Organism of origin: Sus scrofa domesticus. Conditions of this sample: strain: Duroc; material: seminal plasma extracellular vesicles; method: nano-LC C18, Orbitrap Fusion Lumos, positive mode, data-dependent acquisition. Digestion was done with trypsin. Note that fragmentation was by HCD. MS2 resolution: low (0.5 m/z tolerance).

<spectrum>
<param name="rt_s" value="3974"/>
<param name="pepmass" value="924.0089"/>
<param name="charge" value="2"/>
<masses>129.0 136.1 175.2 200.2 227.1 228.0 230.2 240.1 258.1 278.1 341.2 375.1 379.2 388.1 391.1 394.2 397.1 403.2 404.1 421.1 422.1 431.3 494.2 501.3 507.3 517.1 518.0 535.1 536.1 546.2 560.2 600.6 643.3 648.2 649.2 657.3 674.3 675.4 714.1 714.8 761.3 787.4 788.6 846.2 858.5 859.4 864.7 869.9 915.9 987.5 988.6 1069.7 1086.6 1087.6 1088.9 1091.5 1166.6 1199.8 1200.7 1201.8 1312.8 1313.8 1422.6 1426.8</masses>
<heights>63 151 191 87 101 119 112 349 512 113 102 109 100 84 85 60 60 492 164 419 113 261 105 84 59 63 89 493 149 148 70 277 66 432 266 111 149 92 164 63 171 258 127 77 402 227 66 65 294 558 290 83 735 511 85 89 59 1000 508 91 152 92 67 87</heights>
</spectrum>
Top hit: (+27.99)-GATYNIIVEALKDQKR
Chance of being right: 90%
Modified residues: formylation on the N-terminus
Formula: C81H135N23O26
Share of listed intensity explained: 79%
What each peak is: a2 129.0 | Imm-Y 136.1 | y1 175.2 | a3 230.2 | b3-18 240.1 | b3 258.1 | b4-18 403.2 | b4-18 isotope 404.1 | b4 421.1 | b4 isotope 422.1 | y3 431.3 | a5 507.3 | b5-18 517.1 | b5 535.1 | b5 isotope 536.1 | y4 546.2 | y10^2 600.6 | b6 648.2 | y5-17 657.3 | y5 674.3 | y12^2 714.1 | b7 761.3 | y6 787.4 | y6 isotope 788.6 | y14^2 846.2 | y7 858.5 | y7 isotope 859.4 | y8 987.5 | y8 isotope 988.6 | y9-17 1069.7 | y9 1086.6 | y9 isotope 1087.6 | y10 1199.8 | y10 isotope 1200.7 | y11 1312.8 | y11 isotope 1313.8 | y12 1426.8